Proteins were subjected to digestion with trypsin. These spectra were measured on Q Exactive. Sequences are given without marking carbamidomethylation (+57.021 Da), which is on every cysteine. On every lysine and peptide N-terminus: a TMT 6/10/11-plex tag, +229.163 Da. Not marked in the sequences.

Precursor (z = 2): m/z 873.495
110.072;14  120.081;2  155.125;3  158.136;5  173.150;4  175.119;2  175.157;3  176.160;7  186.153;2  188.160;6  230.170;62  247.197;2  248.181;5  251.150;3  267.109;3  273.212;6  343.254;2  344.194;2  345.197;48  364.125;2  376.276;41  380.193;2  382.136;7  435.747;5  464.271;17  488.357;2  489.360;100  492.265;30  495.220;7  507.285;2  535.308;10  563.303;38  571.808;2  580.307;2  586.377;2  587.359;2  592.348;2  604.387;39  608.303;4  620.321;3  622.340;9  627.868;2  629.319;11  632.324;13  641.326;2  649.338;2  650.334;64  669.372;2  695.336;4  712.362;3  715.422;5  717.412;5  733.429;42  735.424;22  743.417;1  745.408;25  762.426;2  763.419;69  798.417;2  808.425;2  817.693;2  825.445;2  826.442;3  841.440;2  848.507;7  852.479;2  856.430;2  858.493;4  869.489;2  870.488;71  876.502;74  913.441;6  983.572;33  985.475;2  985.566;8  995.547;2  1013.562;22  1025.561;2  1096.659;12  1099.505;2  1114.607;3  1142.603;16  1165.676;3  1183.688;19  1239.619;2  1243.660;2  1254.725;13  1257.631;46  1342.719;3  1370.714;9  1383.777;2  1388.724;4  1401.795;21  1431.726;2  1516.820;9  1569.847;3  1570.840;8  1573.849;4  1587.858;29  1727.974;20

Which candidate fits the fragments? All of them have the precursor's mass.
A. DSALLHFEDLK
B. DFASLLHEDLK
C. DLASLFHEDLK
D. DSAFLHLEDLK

Result: B, DFASLLHEDLK. Counting the matched b and y ions gives 13 for A, 26 for B, 16 for C and 17 for D.

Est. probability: 0.99
Marked peaks: 110.072 -> immonium H, 120.081 -> immonium F, 230.170 -> cleaved tag, 251.150 -> internal LH, 267.109 -> internal HE, 345.197 -> b_1, 364.125 -> internal HED-H2O, 376.276 -> y_1, 380.193 -> internal LHE, 382.136 -> internal HED, 435.747 -> y_5++, 464.271 -> a_2, 489.360 -> y_2, 492.265 -> b_2, 495.220 -> internal LHED, 507.285 -> b_7++, 535.308 -> a_3, 563.303 -> b_3, 571.808 -> b_8++, 586.377 -> y_3-H2O, 587.359 -> y_3-NH3, 592.348 -> y_8++, 604.387 -> y_3, 622.340 -> a_4, 627.868 -> y_9++, 629.319 -> b_9++, 632.324 -> b_4-H2O, 650.334 -> b_4, 715.422 -> y_4-H2O, 733.429 -> y_4, 735.424 -> a_5, 745.408 -> b_5-H2O, 763.419 -> b_5, 848.507 -> a_6, 852.479 -> y_5-H2O, 858.493 -> b_6-H2O, 870.488 -> y_5, 876.502 -> b_6, 983.572 -> y_6, 985.566 -> a_7, 995.547 -> b_7-H2O, 1013.562 -> b_7, 1096.659 -> y_7, 1114.607 -> a_8, 1142.603 -> b_8, 1165.676 -> y_8-H2O, 1183.688 -> y_8, 1239.619 -> b_9-H2O, 1254.725 -> y_9, 1257.631 -> b_9, 1342.719 -> a_10, 1370.714 -> b_10, 1383.777 -> y_10-H2O, 1401.795 -> y_10